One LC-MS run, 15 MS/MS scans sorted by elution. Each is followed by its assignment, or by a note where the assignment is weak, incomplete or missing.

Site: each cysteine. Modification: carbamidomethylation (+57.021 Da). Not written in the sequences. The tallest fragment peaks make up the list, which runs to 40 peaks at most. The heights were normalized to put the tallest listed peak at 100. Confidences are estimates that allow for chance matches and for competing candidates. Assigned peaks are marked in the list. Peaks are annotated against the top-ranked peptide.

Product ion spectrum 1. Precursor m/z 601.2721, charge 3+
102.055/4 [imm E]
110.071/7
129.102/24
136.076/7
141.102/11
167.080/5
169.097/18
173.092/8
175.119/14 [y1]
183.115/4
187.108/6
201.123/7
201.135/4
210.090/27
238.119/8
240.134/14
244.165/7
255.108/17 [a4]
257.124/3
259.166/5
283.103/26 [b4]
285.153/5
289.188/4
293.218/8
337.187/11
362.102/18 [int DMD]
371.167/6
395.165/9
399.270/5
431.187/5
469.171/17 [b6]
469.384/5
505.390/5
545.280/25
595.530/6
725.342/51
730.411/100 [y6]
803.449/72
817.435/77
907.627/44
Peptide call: (-17.03)-QGGGADMDVEEPSKDKR
ID confidence: tentative

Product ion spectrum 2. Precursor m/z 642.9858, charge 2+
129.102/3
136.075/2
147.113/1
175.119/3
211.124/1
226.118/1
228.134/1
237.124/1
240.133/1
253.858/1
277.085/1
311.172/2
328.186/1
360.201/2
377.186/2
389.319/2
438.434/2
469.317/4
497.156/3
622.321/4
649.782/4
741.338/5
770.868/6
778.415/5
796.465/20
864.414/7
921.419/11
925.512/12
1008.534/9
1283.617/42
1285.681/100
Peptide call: unidentified

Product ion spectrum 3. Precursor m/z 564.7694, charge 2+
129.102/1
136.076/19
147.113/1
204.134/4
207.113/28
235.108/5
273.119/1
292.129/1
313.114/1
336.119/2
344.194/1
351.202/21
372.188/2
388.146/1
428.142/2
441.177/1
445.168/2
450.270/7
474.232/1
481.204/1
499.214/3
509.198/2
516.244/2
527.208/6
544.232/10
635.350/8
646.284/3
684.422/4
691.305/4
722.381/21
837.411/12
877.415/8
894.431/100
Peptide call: unidentified

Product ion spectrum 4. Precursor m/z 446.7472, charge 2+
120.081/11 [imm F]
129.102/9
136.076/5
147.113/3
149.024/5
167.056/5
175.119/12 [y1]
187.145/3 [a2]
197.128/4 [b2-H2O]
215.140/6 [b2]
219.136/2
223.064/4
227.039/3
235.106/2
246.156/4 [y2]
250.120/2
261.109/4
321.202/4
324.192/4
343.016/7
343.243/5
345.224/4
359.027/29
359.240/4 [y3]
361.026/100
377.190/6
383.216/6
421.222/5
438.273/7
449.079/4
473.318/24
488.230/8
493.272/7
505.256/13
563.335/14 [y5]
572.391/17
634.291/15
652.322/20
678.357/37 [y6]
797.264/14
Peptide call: ITDFGLAR
ID confidence: doubtful
Close rivals: LTDFGLAR - doubtful; LTDFGIAR - doubtful

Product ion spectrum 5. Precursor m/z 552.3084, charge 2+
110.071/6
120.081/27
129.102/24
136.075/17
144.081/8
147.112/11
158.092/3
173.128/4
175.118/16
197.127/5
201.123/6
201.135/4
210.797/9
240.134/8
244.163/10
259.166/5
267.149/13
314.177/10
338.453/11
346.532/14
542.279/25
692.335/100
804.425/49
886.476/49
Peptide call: not identified

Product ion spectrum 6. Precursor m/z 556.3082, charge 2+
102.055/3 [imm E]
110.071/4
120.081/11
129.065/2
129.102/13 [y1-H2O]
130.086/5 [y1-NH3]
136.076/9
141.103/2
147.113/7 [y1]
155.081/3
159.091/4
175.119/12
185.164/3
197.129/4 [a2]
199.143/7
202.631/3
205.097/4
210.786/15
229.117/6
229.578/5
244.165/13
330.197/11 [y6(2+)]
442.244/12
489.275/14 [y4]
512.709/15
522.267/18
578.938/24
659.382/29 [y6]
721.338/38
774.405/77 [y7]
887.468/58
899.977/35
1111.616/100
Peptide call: (-17.03)-QLLDGLRGEK
ID confidence: leaning

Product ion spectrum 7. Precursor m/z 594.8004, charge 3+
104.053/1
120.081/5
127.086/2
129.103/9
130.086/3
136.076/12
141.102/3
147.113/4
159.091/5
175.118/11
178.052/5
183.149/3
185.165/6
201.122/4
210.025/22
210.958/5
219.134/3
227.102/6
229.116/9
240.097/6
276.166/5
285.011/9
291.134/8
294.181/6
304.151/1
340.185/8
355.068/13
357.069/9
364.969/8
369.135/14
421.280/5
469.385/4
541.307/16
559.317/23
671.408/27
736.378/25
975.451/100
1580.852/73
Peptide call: unidentified

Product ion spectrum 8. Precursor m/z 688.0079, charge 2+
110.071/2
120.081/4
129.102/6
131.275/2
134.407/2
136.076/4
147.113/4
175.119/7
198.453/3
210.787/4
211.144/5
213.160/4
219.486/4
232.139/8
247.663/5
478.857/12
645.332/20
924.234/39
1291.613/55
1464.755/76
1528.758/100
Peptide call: unidentified

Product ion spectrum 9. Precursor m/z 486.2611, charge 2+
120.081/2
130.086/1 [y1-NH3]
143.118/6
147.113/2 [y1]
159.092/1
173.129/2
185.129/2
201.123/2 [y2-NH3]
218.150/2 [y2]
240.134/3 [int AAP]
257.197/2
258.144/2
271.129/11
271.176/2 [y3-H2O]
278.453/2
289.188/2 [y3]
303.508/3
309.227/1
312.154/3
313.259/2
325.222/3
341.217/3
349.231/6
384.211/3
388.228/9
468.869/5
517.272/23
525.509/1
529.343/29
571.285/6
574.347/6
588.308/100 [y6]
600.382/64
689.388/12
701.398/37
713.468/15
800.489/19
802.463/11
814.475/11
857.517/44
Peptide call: LQAAPSDAAK
ID confidence: doubtful
Further peaks fit a co-eluting peptide: LGSIAGLIAR (2+, m/z 485.81): b3 258.144, y5 529.343, y6 600.382, y7 713.468, y9 857.517

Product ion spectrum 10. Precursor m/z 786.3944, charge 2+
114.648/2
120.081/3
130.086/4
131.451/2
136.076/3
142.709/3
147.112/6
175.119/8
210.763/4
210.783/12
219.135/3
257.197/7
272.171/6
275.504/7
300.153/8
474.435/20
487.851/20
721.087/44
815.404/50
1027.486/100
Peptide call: no peptide assigned

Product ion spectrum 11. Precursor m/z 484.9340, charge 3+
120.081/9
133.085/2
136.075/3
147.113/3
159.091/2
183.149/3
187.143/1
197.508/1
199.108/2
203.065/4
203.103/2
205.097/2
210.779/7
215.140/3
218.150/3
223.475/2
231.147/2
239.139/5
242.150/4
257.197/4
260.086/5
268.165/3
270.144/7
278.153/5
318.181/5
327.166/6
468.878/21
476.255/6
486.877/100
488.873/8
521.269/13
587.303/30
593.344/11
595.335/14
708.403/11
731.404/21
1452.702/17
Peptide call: unassigned

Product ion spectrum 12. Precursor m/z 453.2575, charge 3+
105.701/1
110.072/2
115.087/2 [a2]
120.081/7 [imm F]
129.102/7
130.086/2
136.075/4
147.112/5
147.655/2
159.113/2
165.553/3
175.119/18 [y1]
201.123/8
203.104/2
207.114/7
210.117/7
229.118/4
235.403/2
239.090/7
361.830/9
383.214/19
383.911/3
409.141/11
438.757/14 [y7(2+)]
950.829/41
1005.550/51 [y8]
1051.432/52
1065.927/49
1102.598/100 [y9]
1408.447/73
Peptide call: AALPELVGRFER
ID confidence: tentative

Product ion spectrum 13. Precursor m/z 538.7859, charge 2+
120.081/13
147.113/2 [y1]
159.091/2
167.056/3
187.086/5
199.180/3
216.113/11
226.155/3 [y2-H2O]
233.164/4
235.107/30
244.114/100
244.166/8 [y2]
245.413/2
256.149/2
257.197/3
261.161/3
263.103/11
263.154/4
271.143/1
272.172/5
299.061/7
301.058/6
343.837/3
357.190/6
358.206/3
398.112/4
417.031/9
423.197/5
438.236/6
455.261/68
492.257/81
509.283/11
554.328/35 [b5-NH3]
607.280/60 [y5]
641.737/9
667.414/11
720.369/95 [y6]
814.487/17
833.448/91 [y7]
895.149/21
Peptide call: DKLLTM(+15.99)DPK
ID confidence: doubtful

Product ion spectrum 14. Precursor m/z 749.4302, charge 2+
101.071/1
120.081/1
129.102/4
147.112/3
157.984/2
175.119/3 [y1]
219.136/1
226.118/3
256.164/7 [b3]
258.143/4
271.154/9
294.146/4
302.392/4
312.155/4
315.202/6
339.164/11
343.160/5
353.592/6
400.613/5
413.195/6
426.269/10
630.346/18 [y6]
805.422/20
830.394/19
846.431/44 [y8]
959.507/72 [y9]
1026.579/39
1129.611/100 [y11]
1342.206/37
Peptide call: AALIAVITDTSAPVR
ID confidence: leaning

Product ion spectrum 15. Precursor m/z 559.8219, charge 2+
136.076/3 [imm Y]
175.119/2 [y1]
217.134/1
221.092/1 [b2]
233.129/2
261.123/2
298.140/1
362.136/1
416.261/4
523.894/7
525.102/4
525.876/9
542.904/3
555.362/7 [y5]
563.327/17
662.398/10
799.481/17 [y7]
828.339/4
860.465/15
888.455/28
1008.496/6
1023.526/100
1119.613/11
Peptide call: YGVPFPVLAR
ID confidence: fairly confident

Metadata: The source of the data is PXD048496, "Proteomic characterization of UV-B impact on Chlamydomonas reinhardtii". Origin (species): Chlamydomonas reinhardtii. Cells disrupted with glass beads; membrane-enriched pellet solubilized in SDS/Laemmli, stacked in NuPAGE gel, in-gel trypsin digestion; nanoLC-MS/MS on a C18 column with 120-min gradient, Q Exactive HF, label-free. Recorded for this sample: material: cells, membrane-enriched pellet; treatment: control (UV-B blocked); time: 16 h; medium: High Salt Medium. enzyme=trypsin. Instrument: Q Exactive HF.